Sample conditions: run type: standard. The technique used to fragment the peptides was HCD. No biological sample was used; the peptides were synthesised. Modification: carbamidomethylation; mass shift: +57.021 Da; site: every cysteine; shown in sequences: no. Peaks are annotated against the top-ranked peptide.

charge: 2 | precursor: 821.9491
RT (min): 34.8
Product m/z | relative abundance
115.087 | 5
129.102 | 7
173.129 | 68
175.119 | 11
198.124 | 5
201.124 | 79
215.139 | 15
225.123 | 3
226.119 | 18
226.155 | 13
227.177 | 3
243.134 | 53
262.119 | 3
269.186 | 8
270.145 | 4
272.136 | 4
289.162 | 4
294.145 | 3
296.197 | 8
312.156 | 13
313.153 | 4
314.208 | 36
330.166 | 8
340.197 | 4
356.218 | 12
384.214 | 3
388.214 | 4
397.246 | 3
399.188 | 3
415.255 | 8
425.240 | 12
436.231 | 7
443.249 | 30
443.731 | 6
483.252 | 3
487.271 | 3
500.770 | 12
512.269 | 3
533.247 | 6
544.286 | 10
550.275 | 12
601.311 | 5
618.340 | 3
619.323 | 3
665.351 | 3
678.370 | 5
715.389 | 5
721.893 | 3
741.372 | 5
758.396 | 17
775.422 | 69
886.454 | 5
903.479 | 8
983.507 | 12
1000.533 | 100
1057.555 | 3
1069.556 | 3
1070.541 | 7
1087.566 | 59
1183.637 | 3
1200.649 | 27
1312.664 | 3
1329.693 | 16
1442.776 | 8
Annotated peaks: 175.119 y_1; 289.162 y_2; 436.231 y_3; 550.275 y_4; 678.370 y_5; 775.422 y_6; 903.479 y_7; 1000.533 y_8; 500.770 y_8^2; 1087.566 y_9; 544.286 y_9^2; 1200.649 y_10; 1329.693 y_11; 665.351 y_11^2; 1442.776 y_12; 721.893 y_12^2; 201.124 b_2; 314.208 b_3; 443.249 b_4; 272.136 y_2-NH3; 533.247 y_4-NH3; 758.396 y_6-NH3; 886.454 y_7-NH3; 443.731 y_7-NH3^2; 983.507 y_8-NH3; 1069.556 y_9-H2O; 1070.541 y_9-NH3; 1312.664 y_11-NH3; 296.197 b_3-H2O; 425.240 b_4-H2O; 173.129 a_2; 415.255 a_4; 198.124 PQ-CO internal; 215.139 LE-CO internal; 225.123 LE-H2O internal; 226.119 PQ internal; 226.155 PK internal; 227.177 IL internal; 243.134 LE internal; 262.119 NF internal; 312.156 ELS-H2O internal; 313.153 SPQ internal; 330.166 ELS internal; 340.197 PKN internal; 356.218 ILE internal; 601.311 PKNFN internal
Putative peptide: SILELSPQPKNFNR
Assignment confidence: 0.99
Mods: none
Chemical formula: C73H119N21O22
Calculated mass: 1641.8839 Da
Matched intensity: 92%
Precursor neutral mass: 1641.884 Da
Residues whose order the peaks leave open: S1-I2